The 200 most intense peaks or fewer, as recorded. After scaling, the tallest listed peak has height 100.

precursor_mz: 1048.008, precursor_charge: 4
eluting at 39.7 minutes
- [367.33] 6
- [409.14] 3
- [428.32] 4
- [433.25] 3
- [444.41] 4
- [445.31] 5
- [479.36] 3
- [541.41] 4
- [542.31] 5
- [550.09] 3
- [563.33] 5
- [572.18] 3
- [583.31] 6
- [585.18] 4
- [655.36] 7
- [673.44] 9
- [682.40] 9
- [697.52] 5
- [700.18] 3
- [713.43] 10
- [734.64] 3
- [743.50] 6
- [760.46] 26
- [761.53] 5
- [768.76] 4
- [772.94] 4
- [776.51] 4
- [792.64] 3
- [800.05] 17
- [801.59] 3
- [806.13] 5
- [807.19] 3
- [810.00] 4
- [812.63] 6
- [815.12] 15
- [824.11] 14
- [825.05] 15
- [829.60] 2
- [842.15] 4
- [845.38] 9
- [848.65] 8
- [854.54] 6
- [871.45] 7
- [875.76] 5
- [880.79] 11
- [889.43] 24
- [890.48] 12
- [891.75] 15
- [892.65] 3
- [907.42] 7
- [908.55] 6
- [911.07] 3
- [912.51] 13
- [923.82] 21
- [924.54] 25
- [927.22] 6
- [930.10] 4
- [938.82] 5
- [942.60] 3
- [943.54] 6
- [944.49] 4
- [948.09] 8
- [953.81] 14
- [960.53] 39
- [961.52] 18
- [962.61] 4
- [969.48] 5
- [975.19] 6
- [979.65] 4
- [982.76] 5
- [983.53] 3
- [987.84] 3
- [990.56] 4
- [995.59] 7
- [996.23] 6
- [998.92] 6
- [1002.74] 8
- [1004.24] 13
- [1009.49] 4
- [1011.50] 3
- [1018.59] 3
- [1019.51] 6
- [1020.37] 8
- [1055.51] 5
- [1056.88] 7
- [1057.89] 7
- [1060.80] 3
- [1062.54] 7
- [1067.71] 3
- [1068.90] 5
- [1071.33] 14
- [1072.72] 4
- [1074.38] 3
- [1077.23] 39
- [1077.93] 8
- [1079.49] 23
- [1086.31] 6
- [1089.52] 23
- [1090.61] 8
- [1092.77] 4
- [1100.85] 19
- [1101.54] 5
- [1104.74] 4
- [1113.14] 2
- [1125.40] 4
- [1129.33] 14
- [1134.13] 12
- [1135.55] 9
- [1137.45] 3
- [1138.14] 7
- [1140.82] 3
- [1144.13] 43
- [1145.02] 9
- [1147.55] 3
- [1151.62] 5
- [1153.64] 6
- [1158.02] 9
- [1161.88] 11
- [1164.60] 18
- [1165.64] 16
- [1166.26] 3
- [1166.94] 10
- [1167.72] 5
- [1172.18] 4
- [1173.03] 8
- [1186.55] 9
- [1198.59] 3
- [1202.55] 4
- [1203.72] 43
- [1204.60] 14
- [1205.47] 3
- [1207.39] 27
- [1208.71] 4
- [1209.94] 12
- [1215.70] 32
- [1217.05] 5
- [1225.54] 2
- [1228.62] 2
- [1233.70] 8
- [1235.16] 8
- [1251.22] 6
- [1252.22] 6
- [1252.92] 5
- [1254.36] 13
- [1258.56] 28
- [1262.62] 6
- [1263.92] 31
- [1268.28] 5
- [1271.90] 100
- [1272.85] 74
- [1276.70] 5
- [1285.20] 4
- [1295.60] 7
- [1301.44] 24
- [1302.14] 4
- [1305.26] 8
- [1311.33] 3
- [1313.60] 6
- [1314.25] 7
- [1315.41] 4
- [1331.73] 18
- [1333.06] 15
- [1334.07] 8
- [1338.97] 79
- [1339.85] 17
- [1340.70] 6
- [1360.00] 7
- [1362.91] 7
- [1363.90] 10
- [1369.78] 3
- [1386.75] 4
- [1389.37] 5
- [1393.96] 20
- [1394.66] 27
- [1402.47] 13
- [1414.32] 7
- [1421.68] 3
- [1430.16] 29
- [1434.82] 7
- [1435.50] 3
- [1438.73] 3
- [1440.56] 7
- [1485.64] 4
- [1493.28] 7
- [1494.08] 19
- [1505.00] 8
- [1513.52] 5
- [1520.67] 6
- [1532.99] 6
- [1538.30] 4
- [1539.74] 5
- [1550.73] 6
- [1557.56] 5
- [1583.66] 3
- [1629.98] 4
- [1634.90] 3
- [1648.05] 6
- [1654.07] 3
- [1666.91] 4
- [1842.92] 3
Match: LQQGHN[Deamidated]TQQEPTAQQRPLTQQEPFAQNEAESQQELR (30%); alternatively LQQGHNTQQEPTAQQRPLTQQEPFAQNEAESQQELR as its M+1 isotope (20%); alternatively LQ[Deamidated]QGHNTQQEPTAQQRPLTQQEPFAQNEAESQQELR (15%); alternatively LQQGHNTQ[Deamidated]QEPTAQQRPLTQQEPFAQNEAESQQELR (10%); alternatively anything else (25%)
Measured neutral mass: 4188.003 Da
Peaks accounted for (top candidate): y(5)-H2O 655.36, y(5) 673.44, b(12)²⁺ 682.40, y(6) 760.46, y(6) isotope 761.53, y(14)²⁺ 824.11, y(7)-H2O 871.45, y(7) 889.43, b(25)³⁺ 953.81, y(8) 960.53, y(8) isotope 961.52, b(28)³⁺ 1077.23, b(19)²⁺ 1079.49, y(9) 1089.52, y(9) isotope 1090.61, b(10)-H2O 1147.55, b(31)³⁺ 1173.03, y(10)-NH3 1186.55, y(10) 1203.72, y(10) isotope 1204.60, b(32)³⁺ 1215.70, b(33)³⁺ 1258.56, b(11) 1262.62, b(22)²⁺ 1271.90, b(34)³⁺ 1301.44, y(11) 1331.73, b(35)³⁺ 1338.97, b(24)²⁺ 1394.66, b(25)²⁺ 1430.16, b(26)²⁺ 1494.08

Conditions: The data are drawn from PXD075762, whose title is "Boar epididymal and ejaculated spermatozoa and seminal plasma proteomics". Organism(s): Sus scrofa domesticus. Recorded for this sample: strain: Pietrain; material: ejaculated spermatozoa; health: mature fertile; fraction: gel band 3; extract: SDS extraction, SDS-PAGE in-gel tryptic digest. Proteins were cut into peptides with trypsin. For these measurements the instrument was LTQ Orbitrap Velos and fragmentation was done by CID. Fragment masses are of low resolution, good to about 0.5 m/z.